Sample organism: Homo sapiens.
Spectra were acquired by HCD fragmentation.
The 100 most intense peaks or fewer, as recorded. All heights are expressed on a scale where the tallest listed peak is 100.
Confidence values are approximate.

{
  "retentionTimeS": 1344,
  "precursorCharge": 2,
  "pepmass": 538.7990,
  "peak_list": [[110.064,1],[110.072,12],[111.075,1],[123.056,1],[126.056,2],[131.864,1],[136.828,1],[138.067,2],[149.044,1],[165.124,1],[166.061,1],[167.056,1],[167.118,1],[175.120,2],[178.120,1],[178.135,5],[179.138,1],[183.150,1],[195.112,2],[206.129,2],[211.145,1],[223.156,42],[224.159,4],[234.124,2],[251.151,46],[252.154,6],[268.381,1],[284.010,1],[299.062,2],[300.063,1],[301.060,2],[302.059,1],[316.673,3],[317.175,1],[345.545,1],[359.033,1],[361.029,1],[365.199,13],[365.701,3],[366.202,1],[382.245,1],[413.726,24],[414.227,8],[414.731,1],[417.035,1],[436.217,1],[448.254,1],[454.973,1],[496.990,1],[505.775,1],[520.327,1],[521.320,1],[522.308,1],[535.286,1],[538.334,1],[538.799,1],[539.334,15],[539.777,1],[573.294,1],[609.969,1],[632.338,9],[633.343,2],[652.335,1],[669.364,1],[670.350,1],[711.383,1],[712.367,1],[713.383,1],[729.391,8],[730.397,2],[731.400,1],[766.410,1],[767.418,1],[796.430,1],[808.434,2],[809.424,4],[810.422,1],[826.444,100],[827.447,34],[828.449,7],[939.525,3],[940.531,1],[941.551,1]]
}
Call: HLPPPSSSVR
Match confidence: 0.99
Competing matches: n/a
Molecular formula: C47H77N15O14 | Theoretical neutral mass: 1075.5774 Da | Error: +5.6 ppm | Share of listed intensity explained: 88% | Cleavages seen: 7 of 9 | Protein: NHS-like protein 2 (NHSL2, Q5HYW2) | Species: Homo sapiens | Residues the ladder does not order: S7-V9
Fragment matches:
ion	m/z
y8	826.444
b2	251.151
a2	223.156
y8 iso1	827.447
y8++	413.726
y7++	365.199
immonium H	110.072
y6	632.338
y7	729.391
y8++ iso1	414.227
y8 iso2	828.449
b2 iso1	252.154
y8-NH3	809.424
a2 iso1	224.159
y7++ iso1	365.701
y9	939.525
y6++	316.673
y1	175.120
y7 iso1	730.397
y6 iso1	633.343
y8-H2O	808.434
internal PP	195.112
y8++ iso2	414.731
y7-NH3	712.367
y8-NH3 iso1	810.422
y9 iso1	940.531
y5	535.286
y6++ iso1	317.175
parent++	538.799
immonium H iso1	111.075
internal PP-CO	167.118
internal LP-CO	183.150
y7++ iso2	366.202
y7 iso2	731.400
y7-H2O	711.383
internal LP	211.145
y4	448.254